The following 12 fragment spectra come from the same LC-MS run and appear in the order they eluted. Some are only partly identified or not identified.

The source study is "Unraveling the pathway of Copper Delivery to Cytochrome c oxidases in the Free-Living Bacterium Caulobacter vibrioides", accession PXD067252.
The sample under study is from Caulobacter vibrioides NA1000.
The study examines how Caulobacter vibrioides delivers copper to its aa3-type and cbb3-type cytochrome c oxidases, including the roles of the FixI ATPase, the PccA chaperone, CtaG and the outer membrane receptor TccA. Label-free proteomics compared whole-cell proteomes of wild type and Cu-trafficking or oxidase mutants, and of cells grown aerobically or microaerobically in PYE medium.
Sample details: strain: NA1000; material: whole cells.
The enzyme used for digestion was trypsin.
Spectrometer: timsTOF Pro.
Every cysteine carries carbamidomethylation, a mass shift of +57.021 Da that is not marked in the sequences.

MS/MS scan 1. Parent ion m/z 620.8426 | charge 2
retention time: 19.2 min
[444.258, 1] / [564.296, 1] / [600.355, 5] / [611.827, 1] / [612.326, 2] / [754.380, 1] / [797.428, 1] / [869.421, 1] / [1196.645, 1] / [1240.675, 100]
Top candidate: LQLNGDRPTAR
Confidence: 0.90
Competing matches: none close
Modifications: none
Mass error: +1.8 ppm
Explained intensity: 98%
Peaks accounted for: {"y4": 444.258, "y10++": 564.296, "y5": 600.355, "parent-H2O++": 611.827, "parent-NH3++": 612.326, "b7": 797.428, "y8-NH3": 869.421, "parent": 1240.675}

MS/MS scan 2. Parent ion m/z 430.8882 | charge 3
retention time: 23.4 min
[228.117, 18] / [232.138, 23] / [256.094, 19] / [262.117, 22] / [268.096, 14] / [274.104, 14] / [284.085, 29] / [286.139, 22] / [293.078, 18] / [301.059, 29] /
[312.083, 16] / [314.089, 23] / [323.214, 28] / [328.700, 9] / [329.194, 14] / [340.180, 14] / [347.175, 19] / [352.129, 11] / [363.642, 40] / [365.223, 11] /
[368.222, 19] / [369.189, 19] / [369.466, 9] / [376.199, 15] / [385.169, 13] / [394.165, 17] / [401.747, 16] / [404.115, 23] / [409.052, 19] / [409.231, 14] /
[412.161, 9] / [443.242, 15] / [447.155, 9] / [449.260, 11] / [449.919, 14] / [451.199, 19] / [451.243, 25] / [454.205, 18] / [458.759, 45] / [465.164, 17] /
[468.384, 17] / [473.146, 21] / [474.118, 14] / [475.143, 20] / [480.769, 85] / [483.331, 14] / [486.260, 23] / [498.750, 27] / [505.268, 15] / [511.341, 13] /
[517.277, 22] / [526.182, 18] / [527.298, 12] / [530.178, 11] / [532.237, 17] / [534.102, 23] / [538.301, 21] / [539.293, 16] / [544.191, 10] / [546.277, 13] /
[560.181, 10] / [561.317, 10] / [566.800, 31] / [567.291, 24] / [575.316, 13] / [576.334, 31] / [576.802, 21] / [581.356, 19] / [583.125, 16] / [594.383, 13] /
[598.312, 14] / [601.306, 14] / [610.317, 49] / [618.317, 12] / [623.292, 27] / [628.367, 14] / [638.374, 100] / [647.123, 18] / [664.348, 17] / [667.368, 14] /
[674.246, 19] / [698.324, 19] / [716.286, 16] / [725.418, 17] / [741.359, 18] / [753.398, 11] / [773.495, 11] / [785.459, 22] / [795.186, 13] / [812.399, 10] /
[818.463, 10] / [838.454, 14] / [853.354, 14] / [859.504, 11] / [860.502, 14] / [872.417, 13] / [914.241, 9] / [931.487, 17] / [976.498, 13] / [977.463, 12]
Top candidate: ASGDTGFGLRPGR
Confidence: 0.98
Competing matches: none close
Modifications: none
Mass error: -3.8 ppm
Explained intensity: 18%
Peaks accounted for: {"y2": 232.138, "y3": 329.194, "y9++": 480.769, "y11++": 566.800, "y5-NH3": 581.356, "y12-H2O++": 601.306, "y12++": 610.317, "y6-NH3": 638.374, "y8": 859.504}

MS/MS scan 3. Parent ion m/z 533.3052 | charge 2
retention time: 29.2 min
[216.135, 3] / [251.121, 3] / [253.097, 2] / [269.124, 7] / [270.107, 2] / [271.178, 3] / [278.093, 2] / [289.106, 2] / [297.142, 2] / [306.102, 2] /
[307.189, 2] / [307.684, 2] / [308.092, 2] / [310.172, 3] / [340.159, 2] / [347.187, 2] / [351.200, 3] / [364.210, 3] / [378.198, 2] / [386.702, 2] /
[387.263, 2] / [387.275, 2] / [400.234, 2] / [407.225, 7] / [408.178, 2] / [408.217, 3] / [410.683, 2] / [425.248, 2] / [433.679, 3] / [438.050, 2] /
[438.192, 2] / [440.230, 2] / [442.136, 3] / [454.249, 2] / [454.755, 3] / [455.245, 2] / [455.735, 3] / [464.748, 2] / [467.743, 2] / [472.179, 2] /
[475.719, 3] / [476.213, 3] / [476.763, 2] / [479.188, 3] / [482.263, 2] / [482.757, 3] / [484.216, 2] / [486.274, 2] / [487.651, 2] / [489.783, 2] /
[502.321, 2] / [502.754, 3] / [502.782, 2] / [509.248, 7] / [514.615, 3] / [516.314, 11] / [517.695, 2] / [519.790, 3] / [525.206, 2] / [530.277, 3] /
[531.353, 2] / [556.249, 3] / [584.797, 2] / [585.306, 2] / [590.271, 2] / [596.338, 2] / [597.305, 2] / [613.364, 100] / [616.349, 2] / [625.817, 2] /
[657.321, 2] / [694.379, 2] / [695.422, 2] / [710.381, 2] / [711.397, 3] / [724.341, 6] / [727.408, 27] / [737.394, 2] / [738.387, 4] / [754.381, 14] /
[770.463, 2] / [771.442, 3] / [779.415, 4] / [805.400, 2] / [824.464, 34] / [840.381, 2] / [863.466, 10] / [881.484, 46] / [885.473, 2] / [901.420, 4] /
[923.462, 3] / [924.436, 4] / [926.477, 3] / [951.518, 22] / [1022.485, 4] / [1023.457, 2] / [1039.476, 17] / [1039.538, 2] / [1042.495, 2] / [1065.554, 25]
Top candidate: LAGPNPEVLR
Confidence: 0.99
Competing matches: none close
Modifications: none
Mass error: -1.9 ppm
Explained intensity: 47%
Peaks accounted for: {"int. GPN": 269.124, "y2-NH3": 271.178, "y5++": 307.189, "int. AGPN": 340.159, "y6++": 364.210, "y3": 387.275, "y9++": 476.763, "y4": 516.314, "y5-NH3": 596.338, "y5": 613.364, "y6-NH3": 710.381, "y6": 727.408, "y7": 824.464, "y8-H2O": 863.466, "y8": 881.484}

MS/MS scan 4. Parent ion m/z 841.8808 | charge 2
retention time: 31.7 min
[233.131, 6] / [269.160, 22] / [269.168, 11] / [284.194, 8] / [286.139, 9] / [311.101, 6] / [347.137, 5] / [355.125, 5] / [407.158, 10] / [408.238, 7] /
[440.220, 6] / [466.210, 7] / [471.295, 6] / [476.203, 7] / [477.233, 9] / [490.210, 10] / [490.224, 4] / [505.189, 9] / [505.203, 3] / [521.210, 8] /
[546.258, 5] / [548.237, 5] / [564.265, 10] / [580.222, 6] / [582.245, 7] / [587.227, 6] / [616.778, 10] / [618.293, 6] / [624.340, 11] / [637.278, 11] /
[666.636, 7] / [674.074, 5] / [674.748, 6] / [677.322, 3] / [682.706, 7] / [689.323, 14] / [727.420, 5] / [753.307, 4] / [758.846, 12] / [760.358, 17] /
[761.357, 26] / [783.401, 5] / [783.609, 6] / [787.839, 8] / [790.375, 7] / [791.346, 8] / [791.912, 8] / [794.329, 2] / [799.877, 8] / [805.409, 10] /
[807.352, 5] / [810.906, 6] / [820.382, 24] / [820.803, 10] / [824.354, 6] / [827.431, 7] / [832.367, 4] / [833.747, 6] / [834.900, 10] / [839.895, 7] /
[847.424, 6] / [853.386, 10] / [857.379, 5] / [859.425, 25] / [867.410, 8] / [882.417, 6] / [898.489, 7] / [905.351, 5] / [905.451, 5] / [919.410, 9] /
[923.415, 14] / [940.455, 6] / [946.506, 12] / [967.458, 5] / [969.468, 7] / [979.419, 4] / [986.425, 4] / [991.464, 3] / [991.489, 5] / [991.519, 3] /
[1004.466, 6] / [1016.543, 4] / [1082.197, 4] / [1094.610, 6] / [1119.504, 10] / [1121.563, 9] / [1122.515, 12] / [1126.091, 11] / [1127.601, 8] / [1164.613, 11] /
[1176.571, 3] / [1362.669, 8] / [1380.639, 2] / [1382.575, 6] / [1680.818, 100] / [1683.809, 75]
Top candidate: AM(+15.99)QTFAAWNANEGAGK
Confidence: 0.55
Competing matches: none close
Peaks accounted for: {"b3": 347.137, "y12++": 618.293, "y8": 760.358, "b8": 923.415}

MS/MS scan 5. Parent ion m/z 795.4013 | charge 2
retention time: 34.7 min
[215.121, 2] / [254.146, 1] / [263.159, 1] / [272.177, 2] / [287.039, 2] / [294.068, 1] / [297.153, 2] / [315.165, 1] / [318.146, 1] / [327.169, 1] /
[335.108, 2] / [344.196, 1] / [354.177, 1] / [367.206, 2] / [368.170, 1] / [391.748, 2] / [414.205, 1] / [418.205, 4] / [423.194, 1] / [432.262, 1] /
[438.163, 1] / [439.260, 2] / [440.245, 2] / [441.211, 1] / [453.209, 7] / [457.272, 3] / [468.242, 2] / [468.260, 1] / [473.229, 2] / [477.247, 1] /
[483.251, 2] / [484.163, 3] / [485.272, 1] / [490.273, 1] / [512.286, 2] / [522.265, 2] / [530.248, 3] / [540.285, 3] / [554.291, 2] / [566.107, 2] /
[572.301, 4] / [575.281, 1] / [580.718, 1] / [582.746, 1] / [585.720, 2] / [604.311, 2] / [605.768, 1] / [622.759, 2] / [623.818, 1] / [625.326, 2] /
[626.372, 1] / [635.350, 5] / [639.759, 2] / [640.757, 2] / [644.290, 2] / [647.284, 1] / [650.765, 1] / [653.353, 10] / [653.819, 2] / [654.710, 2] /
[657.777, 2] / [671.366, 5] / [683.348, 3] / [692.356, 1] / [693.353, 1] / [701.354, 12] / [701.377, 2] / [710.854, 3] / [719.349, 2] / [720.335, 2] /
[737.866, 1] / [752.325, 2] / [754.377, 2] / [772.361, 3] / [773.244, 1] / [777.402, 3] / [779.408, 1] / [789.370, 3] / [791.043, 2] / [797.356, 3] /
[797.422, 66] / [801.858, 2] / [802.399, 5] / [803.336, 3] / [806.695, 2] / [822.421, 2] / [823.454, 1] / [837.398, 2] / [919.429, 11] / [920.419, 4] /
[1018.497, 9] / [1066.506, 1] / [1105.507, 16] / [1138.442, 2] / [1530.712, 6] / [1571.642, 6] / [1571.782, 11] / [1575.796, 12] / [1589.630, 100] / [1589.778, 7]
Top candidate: AVNSLSVMSPDGGLSR
Confidence: 0.90
Competing matches: none close
Modifications: none
Mass error: +0.1 ppm
Explained intensity: 15%
Peaks accounted for: {"b4-H2O": 354.177, "y4": 432.262, "b5-NH3": 468.242, "b5": 485.272, "b6-H2O": 554.291, "b6": 572.301, "y6": 604.311, "b7-H2O": 653.353, "b7": 671.366, "y7-H2O": 683.348, "y7": 701.354, "b8": 802.399, "y9": 919.429, "y10": 1018.497}

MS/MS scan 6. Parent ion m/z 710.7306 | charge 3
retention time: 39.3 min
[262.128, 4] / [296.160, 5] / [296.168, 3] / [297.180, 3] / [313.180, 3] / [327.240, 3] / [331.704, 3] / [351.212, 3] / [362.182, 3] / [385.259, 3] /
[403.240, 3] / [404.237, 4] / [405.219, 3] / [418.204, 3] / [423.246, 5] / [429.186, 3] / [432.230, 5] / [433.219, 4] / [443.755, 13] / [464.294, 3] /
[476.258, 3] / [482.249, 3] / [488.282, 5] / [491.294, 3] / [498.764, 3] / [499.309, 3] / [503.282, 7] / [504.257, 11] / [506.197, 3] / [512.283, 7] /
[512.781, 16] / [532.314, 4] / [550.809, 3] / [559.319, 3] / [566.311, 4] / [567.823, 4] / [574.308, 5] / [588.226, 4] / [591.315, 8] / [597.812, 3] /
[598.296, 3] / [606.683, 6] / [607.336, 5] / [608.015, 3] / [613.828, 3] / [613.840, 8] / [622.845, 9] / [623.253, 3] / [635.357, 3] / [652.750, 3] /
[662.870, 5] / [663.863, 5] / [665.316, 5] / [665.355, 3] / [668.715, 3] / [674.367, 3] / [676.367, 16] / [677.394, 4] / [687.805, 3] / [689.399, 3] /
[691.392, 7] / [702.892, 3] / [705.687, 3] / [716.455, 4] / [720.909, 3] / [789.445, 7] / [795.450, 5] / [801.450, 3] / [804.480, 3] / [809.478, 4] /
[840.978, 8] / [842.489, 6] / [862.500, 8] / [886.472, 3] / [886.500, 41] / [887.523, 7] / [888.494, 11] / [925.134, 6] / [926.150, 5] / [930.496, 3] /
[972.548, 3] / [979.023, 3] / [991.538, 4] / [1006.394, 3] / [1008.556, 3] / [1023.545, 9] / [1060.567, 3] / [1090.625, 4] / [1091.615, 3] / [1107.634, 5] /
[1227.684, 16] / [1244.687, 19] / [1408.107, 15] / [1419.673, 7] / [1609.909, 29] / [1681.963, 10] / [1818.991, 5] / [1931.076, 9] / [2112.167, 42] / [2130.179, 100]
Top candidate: QALHAAVLGFVHPITGETLR
Confidence: 0.99
Competing matches: none close
Modifications: none
Mass error: -2.2 ppm
Explained intensity: 53%
Peaks accounted for: {"b3-NH3": 296.160, "b4-H2O": 432.230, "b4-NH3": 433.219, "y8++": 443.755, "b5-H2O": 503.282, "b5-NH3": 504.257, "y9++": 512.283, "b6-H2O": 574.308, "b12-H2O++": 613.840, "b12++": 622.845, "y11++": 635.357, "b13-NH3++": 662.870, "y12++": 663.863, "b7-NH3": 674.367, "y6": 676.367, "b7": 691.392, "y7": 789.445, "b8": 804.480, "y16++": 840.978, "y8": 886.500, "b10-NH3": 991.538, "b10": 1008.556, "y9": 1023.545, "b11-NH3": 1090.625, "b11": 1107.634, "b12-NH3": 1227.684, "b12": 1244.687, "y15": 1609.909, "y18": 1931.076, "parent": 2130.179}

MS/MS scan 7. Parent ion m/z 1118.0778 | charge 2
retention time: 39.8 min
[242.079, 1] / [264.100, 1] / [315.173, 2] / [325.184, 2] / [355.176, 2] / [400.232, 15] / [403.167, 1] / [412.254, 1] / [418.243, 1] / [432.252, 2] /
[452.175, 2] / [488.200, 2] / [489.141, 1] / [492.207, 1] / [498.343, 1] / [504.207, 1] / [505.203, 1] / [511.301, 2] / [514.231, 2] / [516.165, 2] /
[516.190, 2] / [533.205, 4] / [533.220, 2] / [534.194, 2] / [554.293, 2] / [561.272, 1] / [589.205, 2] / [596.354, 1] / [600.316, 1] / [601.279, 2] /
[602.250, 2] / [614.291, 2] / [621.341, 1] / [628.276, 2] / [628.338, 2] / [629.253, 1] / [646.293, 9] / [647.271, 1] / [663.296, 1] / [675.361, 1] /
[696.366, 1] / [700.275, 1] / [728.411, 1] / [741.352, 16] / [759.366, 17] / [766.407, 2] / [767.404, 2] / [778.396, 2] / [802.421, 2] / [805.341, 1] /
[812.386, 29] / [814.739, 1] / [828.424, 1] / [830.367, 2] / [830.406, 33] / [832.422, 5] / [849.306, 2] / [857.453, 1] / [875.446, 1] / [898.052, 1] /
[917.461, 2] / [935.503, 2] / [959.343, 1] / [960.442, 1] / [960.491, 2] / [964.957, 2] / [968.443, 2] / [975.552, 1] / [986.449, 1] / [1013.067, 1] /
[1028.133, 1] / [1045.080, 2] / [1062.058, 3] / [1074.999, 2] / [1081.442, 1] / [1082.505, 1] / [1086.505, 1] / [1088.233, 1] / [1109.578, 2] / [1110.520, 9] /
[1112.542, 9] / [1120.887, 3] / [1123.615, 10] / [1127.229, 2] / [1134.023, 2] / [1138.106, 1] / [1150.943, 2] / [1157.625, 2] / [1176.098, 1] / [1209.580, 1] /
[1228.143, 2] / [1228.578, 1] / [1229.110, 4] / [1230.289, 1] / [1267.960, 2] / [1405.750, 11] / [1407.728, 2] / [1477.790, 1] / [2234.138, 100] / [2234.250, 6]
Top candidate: NGDM(+15.99)VLLAPGQPGIIDEVPAGR
Confidence: 0.90
Competing matches: none close
Modifications: oxidation on M4
Mass error: +2.0 ppm
Explained intensity: 39%
Peaks accounted for: {"y4": 400.232, "b5": 533.205, "b6-H2O": 628.276, "y6": 628.338, "b6-NH3": 629.253, "b6": 646.293, "b7-H2O": 741.352, "b7": 759.366, "b8-CH4SO": 766.407, "b8-H2O": 812.386, "b8": 830.406, "parent-NH3++": 1109.578, "b11": 1112.542, "y11": 1123.615, "b12": 1209.580, "y14": 1405.750}

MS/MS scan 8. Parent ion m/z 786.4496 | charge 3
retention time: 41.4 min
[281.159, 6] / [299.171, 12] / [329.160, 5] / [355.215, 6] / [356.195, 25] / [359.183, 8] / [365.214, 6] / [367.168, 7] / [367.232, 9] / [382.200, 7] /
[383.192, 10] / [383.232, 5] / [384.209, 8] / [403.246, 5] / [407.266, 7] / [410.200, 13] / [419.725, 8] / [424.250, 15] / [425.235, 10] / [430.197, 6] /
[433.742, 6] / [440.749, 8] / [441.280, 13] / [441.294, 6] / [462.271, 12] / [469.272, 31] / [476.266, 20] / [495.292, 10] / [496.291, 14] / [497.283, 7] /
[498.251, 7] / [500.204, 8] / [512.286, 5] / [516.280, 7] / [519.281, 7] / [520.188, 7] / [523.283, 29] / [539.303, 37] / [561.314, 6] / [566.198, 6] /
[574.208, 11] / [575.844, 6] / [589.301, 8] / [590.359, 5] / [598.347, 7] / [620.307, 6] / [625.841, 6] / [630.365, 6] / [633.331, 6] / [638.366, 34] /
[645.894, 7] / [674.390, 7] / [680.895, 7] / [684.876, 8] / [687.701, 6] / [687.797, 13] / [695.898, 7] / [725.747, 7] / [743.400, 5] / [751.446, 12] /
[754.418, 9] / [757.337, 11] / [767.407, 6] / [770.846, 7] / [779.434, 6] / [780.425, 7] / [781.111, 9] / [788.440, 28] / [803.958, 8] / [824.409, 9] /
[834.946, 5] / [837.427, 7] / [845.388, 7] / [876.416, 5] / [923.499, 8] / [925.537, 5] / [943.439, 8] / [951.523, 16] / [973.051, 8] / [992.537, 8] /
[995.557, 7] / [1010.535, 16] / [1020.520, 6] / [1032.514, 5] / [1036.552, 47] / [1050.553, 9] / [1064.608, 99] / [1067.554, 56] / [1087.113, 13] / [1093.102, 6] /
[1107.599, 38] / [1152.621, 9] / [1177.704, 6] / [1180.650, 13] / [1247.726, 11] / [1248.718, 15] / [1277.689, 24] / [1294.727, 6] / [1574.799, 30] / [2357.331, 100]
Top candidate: LAPLRDEGVLIIGSGDIVHNLR
Confidence: 0.99
Competing matches: none close
Modifications: none
Mass error: +1.8 ppm
Explained intensity: 38%
Peaks accounted for: {"y7-NH3++": 425.235, "y7++": 433.742, "b9++": 476.266, "y4": 539.303, "y5": 638.366, "b12++": 645.894, "b13++": 674.390, "y6": 751.446, "b16++": 803.958, "y8": 923.499, "b9": 951.523, "y18-H2O++": 973.051, "y9-H2O": 992.537, "y9": 1010.535, "y10-NH3": 1050.553, "b10": 1064.608, "y10": 1067.554, "y20++": 1087.113, "b11": 1177.704, "y11": 1180.650, "parent": 2357.331}

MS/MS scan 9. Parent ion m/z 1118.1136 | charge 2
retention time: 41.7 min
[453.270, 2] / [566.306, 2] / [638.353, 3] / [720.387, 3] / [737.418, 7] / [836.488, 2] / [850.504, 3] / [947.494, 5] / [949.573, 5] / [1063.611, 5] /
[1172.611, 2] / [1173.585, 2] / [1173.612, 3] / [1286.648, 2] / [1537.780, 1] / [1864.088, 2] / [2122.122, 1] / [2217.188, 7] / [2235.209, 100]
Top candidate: LPELNAVLVNPGAPSPTGAVYR
Confidence: 0.90
Competing matches: none close
Modifications: none
Mass error: +3.0 ppm
Explained intensity: 90%
Peaks accounted for: {"b4": 453.270, "b6": 638.353, "b7-NH3": 720.387, "b7": 737.418, "b8": 850.504, "y9": 947.494, "b9": 949.573, "b10": 1063.611, "y12": 1172.611, "y12 iso1": 1173.612, "y13": 1286.648, "y21": 2122.122, "parent": 2235.209}

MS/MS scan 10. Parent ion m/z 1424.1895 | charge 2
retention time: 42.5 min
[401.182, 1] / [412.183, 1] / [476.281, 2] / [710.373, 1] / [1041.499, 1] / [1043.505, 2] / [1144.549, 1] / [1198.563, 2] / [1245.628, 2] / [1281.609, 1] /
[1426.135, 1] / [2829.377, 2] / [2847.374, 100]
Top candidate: VWDINGGSLTTTAGLYSASQDYATDLK
Confidence: 0.90
Competing matches: none close
Modifications: none
Mass error: +1.2 ppm
Explained intensity: 94%
Peaks accounted for: {"b3": 401.182, "y6": 710.373, "b10": 1043.505, "b11": 1144.549, "y11": 1198.563, "b12": 1245.628, "y25++": 1281.609, "parent": 2847.374}

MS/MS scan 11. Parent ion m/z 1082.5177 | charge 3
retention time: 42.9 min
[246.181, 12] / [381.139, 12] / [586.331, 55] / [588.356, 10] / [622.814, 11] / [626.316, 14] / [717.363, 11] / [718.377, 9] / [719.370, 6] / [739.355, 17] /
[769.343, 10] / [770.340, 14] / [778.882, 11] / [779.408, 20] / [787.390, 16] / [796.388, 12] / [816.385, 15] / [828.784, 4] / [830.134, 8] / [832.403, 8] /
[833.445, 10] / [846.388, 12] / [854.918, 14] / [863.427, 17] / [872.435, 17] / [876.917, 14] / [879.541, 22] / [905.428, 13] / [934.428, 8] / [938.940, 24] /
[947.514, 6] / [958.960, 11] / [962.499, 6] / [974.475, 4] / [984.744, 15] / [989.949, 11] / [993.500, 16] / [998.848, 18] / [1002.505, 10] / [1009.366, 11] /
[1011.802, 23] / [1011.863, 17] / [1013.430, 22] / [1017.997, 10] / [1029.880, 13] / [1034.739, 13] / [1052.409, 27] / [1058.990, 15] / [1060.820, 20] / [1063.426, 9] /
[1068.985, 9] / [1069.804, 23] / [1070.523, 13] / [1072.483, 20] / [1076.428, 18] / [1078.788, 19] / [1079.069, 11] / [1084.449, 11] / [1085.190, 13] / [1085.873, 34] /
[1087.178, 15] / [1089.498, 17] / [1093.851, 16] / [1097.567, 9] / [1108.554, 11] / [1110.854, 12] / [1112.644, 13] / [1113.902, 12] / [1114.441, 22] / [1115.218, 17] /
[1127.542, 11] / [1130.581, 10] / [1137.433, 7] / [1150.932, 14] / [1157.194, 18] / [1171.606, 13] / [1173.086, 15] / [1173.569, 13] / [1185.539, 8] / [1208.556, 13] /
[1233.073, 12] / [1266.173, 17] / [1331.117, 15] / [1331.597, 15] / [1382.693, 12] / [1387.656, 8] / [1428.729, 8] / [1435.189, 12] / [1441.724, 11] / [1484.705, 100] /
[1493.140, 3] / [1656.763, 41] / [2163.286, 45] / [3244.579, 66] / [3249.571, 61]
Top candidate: VDVSDSKDVAIDMTLTAPGCPVAGEMPGWVK
Confidence: 0.90
Competing matches: none close
Modifications: only the fixed ones
Mass error: -4.4 ppm
Explained intensity: 20%
Peaks accounted for: {"y2": 246.181, "y5": 586.331, "b12++": 622.814, "y6": 717.363, "b8": 846.388, "b17-H2O++": 872.435, "y17-NH3++": 876.917, "y9": 974.475, "y20++": 1058.990, "b22-H2O++": 1127.542, "y13": 1387.656, "y14": 1484.705, "y16": 1656.763}

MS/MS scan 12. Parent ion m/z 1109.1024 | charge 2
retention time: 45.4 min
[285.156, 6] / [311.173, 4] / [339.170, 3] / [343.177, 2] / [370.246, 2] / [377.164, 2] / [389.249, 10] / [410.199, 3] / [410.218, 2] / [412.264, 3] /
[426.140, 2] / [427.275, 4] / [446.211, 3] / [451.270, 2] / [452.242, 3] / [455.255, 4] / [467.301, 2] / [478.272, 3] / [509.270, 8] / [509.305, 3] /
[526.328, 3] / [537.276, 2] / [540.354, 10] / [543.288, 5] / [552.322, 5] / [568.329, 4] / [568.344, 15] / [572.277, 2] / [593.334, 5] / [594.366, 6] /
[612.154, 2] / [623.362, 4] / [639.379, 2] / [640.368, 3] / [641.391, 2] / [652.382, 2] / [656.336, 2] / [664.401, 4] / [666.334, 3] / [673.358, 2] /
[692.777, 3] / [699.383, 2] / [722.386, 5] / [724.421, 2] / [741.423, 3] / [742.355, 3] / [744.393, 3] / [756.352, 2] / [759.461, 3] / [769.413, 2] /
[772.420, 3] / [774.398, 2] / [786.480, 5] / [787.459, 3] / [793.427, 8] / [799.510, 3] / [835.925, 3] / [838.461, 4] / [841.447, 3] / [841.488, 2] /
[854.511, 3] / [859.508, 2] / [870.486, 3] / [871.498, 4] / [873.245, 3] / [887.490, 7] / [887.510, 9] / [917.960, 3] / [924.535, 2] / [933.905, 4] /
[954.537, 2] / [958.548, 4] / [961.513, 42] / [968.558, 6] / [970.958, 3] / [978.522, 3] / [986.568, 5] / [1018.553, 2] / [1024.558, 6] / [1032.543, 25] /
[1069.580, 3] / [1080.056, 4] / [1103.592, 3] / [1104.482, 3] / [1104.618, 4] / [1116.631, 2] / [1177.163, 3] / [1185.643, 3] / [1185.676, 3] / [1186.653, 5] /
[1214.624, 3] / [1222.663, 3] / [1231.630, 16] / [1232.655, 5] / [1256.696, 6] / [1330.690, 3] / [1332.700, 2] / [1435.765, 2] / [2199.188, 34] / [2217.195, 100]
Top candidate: AVLNGLAFTVQAAPAAEGFTIR
Confidence: 0.99
Competing matches: none close
Modifications: none
Mass error: -2.3 ppm
Explained intensity: 51%
Peaks accounted for: {"int. LNG": 285.156, "int. AAPA": 311.173, "y3": 389.249, "b5": 455.255, "y11-H2O++": 543.288, "b6": 568.344, "y5": 593.334, "b7": 639.379, "y6": 722.386, "b8-NH3": 769.413, "y7": 793.427, "b9-NH3": 870.486, "b9": 887.490, "y9": 961.513, "b10-H2O": 968.558, "b10": 986.568, "y10": 1032.543, "y11": 1103.592, "b12": 1185.676, "y12-NH3": 1214.624, "y12": 1231.630, "b13": 1256.696, "y13": 1330.690, "parent": 2217.195}